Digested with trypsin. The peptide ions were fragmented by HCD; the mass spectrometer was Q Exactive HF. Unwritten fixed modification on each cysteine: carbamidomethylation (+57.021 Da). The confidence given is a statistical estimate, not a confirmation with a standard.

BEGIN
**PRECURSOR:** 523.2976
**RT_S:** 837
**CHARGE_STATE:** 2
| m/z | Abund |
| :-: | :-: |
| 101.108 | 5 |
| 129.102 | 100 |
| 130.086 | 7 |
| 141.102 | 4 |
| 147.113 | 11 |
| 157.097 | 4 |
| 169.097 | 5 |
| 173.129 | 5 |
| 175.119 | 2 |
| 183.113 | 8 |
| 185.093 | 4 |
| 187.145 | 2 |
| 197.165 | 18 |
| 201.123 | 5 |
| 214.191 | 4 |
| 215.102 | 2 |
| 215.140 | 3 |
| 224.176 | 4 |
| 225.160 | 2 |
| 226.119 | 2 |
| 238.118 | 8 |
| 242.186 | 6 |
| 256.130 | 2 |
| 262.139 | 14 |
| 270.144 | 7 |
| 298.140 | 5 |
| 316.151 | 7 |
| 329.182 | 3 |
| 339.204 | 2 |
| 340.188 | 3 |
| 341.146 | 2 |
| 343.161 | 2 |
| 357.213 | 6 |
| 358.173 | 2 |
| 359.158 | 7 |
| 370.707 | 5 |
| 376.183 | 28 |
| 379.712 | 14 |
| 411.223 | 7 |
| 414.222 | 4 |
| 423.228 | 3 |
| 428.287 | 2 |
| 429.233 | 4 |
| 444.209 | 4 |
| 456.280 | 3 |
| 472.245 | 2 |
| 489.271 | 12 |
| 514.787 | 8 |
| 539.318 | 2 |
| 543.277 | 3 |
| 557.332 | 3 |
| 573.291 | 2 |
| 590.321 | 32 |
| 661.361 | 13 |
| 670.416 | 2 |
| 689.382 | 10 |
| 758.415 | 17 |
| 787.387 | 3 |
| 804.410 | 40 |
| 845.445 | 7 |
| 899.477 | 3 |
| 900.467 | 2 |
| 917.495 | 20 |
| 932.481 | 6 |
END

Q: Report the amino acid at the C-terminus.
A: That is lysine (K).

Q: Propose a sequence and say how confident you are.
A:
  KIDVTINDK | 99%

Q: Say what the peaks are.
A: a1 (101.108), y1-H2O (129.102), y1-NH3 (130.086), y1 (147.113), internal VT-CO (173.129), internal VT-H2O (183.113), internal TI-CO (187.145), internal VT (201.123), a2 (214.191), internal DV (215.102), internal TI (215.140), b2-H2O (224.176), b2-NH3 (225.160), b2 (242.186), y2 (262.139), internal DVT-H2O (298.140), internal DVT (316.151), internal TIN (329.182), b3-H2O (339.204), b3-NH3 (340.188), internal IND (343.161), b3 (357.213), y3-H2O (358.173), y3-NH3 (359.158), y3 (376.183), a4 (428.287), internal IDVT (429.233), internal TIND (444.209), b4 (456.280), y4-NH3 (472.245), y4 (489.271), precursor-NH3²⁺ (514.787), b5-H2O (539.318), b5 (557.332), y5-NH3 (573.291), y5 (590.321), b6 (670.416), y6 (689.382), y7-NH3 (787.387), y7 (804.410), b8 (899.477), y8-NH3 (900.467), y8 (917.495)

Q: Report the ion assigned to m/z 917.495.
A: m/z 917.495 = y8; the last 8 residues (IDVTINDK), charge 1+.

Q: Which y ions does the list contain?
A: y1, y2, y3, y4, y5, y6, y7 and y8.

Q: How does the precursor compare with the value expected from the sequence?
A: theoretical_mz=523.2980; error=-0.8 ppm.